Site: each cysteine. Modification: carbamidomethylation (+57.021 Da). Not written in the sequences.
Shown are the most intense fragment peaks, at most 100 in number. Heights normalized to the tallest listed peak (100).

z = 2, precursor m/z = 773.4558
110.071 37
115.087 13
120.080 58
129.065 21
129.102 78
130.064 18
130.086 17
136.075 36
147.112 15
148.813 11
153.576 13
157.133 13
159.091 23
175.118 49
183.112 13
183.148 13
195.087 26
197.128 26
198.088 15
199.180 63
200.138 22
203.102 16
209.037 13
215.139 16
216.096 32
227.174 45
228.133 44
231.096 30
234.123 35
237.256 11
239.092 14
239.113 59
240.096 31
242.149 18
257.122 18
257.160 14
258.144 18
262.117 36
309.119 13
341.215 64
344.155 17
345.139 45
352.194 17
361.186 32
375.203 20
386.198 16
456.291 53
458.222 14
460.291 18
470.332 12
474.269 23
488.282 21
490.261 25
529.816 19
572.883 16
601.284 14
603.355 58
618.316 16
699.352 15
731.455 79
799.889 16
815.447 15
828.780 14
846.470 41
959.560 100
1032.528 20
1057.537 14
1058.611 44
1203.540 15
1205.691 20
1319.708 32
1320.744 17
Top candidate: ILNFVLDKFPLAR [almost certain]
Mods: none
Chemical formula: C75H120N18O17
Intensity explained: 37%
Protein: Carrier domain-containing protein (NITMOv2_3387, A0A0K2GFZ8)
Residues: 8-20
Residues whose order the peaks leave open: P10-A12
Identified fragments: 120.080 immonium F, 175.118 y1, 199.180 a2, 227.174 b2, 341.215 b3, 361.186 NFV internal, 456.291 y4, 460.291 a4, 474.269 LNFV internal, 488.282 b4, 529.816 y9²⁺, 603.355 y5, 731.455 y6, 846.470 y7, 959.560 y8, 1205.691 y10

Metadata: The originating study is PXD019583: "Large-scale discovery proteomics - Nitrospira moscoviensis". The sample comes from Nitrospira moscoviensis. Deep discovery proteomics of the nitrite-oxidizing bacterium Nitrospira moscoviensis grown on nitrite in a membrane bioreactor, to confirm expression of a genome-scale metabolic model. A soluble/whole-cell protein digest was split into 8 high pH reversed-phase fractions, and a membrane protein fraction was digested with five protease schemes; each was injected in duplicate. Sample details: run type: fraction series; strain: M-1; genome: NZ_CP011801.1; material: cells; medium: NOB mineral salts medium with nitrite; setting: membrane bioreactor, steady state; extract: soluble protein fraction, high pH reversed-phase fractionated; fraction: high pH fraction 8. Protease: trypsin. The measurements were made on Q Exactive.